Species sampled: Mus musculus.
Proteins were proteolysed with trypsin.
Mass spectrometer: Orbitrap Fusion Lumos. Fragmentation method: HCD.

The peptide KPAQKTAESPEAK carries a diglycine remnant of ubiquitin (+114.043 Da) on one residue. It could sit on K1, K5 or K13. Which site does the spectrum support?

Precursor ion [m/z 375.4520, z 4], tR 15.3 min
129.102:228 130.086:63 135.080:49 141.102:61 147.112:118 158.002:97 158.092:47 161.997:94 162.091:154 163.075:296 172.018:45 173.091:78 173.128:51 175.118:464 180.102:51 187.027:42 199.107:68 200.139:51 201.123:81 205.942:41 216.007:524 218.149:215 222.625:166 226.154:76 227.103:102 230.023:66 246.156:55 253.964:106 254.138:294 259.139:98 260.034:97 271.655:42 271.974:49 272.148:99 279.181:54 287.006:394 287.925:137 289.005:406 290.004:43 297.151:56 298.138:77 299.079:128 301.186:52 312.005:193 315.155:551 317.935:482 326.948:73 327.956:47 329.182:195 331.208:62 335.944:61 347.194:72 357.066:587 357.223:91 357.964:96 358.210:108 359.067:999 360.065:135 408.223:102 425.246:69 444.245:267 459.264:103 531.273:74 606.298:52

Ion(s) b2 at 226.154 and b4 at 425.246: match for K5, no match for K1. y2 at 218.149, y4(2+) at 222.625 and y4 at 444.245 can be matched with the modification on K5, but not with it on K13. The peptide is KPAQK(gg)TAESPEAK, with the modification on K5.

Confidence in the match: probable
Peak assignments:
* 129.102 = y1-18
* 130.086 = y1-17
* 147.112 = y1
* 200.139 = y2-18
* 201.123 = y2-17
* 218.149 = y2
* 222.625 = y4(2+)
* 226.154 = b2
* 279.181 = b3-18
* 329.182 = y3-18
* 347.194 = y3
* 408.223 = b4-17
* 425.246 = b4
* 444.245 = y4
* 531.273 = y5